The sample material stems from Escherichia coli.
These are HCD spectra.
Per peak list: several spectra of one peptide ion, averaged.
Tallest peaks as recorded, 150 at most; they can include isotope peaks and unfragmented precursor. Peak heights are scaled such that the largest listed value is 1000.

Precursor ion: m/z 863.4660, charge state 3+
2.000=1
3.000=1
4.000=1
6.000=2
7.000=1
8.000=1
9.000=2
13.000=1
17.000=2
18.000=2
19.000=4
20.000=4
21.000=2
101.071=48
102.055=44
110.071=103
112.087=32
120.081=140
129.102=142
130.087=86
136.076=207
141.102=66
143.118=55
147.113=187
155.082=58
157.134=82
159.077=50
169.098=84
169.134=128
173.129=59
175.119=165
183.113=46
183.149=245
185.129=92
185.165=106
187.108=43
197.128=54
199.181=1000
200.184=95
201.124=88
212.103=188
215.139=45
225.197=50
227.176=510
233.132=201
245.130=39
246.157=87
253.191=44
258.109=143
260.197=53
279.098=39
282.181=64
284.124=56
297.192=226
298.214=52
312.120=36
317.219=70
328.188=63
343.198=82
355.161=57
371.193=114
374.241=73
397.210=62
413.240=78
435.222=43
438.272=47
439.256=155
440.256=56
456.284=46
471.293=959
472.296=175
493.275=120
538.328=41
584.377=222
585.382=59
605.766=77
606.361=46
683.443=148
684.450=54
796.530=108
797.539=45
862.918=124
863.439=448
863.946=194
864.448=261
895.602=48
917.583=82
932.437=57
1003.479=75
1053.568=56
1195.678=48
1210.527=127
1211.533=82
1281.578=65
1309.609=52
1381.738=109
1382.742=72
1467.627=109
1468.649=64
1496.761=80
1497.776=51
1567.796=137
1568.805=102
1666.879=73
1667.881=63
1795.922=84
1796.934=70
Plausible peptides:
  LLADAPLVEVADGEYDVIVLPGGIK + a sodium ion in place of a proton (+21.982 Da) (site open) 99%
Protein: Protein/nucleic acid deglycase 3 (yajL, Q46948); Location: 53-77; Taxon: Escherichia coli
Peak labels:
ion	m/z
Imm-E	102.055
y1-H2O	129.102
y1-NH3	130.087
Imm-Y	136.076
internal-AP-CO	141.102
y1	147.113
internal-PG	155.082
internal-LA-CO	157.134
internal-AP	169.098
internal-LA	185.129
a2	199.181
a2 M+1	200.184
internal-PGG	212.103
b2	227.176
internal-ADA	258.109
y2	260.197
internal-APL	282.181
internal-DAP	284.124
b3	298.214
y3	317.219
internal-VEV	328.188
internal-ADAP	355.161
internal-LADA	371.193
y4	374.241
internal-DAPL	397.210
b4	413.240
internal-PLVE	439.256
internal-PLVE M+1	440.256
y5	471.293
y5 M+1	472.296
internal-PLVEV	538.328
y6	584.377
y6 M+1	585.382
y7	683.443
y7 M+1	684.450
y8	796.530
y8 M+1	797.539
y9	895.602
y11	1195.678
y13	1381.738
y13 M+1	1382.742
y14	1496.761
y14 M+1	1497.776
y15	1567.796
y15 M+1	1568.805
y16	1666.879
y16 M+1	1667.881
y17	1795.922
y17 M+1	1796.934